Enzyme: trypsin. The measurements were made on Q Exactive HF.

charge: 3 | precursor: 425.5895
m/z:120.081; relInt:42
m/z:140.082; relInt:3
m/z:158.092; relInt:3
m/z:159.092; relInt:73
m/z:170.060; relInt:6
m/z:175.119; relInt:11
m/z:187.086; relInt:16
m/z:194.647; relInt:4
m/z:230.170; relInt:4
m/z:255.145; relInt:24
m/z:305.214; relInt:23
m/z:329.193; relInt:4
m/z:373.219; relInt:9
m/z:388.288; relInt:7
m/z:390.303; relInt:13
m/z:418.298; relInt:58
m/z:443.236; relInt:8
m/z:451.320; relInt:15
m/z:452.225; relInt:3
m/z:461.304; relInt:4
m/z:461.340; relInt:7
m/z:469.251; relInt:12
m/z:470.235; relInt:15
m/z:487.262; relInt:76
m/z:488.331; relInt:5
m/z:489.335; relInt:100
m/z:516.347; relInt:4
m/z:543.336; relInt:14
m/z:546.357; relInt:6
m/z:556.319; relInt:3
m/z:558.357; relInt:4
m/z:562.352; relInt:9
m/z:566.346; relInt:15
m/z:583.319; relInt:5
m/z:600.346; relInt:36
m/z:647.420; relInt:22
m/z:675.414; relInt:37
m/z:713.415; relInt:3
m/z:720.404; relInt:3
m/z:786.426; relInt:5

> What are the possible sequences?
[TMTpro]-LAWINTPR (prob. 0.99)

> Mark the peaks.
175.119 → y1
373.219 → y3
487.262 → y4
600.346 → y5
786.426 → y6
418.298 → b1
489.335 → b2
675.414 → b3
158.092 → y1-NH3
255.145 → y2-NH3
469.251 → y4-H2O
470.235 → y4-NH3
583.319 → y5-NH3
390.303 → a1
461.340 → a2
647.420 → a3
159.092 → imm. W
305.214 → whole tag

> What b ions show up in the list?
b1, b2 and b3.

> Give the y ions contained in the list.
y1, y3, y4, y5 and y6.

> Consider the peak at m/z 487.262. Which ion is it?
What appears at m/z 487.262 is y4, namely the last 4 residues (NTPR), charge 1+.

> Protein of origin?
Peroxiredoxin-2 (Prdx2, P35704), residues 84 to 91; the same sequence is also encoded elsewhere (other genes: 3).